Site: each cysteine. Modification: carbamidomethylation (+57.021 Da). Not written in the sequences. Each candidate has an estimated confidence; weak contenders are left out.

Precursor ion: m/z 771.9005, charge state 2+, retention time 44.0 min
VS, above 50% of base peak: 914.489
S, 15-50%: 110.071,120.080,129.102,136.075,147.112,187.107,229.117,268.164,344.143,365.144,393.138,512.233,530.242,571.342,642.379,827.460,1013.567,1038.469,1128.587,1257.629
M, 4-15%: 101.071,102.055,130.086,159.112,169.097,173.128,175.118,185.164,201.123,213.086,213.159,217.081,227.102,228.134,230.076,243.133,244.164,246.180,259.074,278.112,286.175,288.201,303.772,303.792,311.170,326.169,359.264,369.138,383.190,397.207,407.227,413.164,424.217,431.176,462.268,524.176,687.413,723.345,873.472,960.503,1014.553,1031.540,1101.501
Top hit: VSVEDVSGQAPDIVK, 99%
Mods: none | Monoisotopic mass: 1541.7937 Da | Precursor error: -4.7 ppm | Intensity explained: 61% | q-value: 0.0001 | Protein: Apoptosis regulator BAX-like (LOC116286506, A0A6P8H834) | Residues: 31-45 | Cleavage: one end was not made by the enzyme | Residues whose order the peaks leave open: V1-S2, G8-Q9, P11-D12
Matched peaks:
* 914.489 = y9
* 571.342 = y5
* 1128.587 = y11
* 827.460 = y8
* 187.107 = b2
* 268.164 = b3-H2O
* 129.102 = y1-H2O
* 1257.629 = y12
* 642.379 = y6
* 147.112 = y1
* 1013.567 = y10
* 512.233 = b5-H2O
* 229.117 = internal VE
* 530.242 = b5
* 344.143 = internal VED
* 431.176 = internal SVED
* 246.180 = y2
* 159.112 = a2
* 169.097 = b2-H2O
* 201.123 = internal VE-CO
* 130.086 = y1-NH3
* 213.086 = internal PD
* 101.071 = immonium Q
* 185.164 = internal IV-CO
* 326.169 = internal PDI
* 286.175 = b3
* 359.264 = y3
* 102.055 = immonium E
* 213.159 = internal IV
* 397.207 = b4-H2O

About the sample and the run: The biological material was derived from Actinia fragacea. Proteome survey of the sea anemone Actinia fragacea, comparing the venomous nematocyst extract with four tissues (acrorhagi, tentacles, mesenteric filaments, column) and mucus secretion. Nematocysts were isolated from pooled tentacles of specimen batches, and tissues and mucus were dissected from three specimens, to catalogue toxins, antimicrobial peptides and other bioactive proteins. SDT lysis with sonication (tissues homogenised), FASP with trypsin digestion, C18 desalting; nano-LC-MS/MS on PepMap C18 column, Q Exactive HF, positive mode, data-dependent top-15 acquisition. Recorded for this sample: extract: SDT buffer protein extract, trypsin digest. Cleavage enzyme: trypsin. Measured on Q Exactive HF (HCD).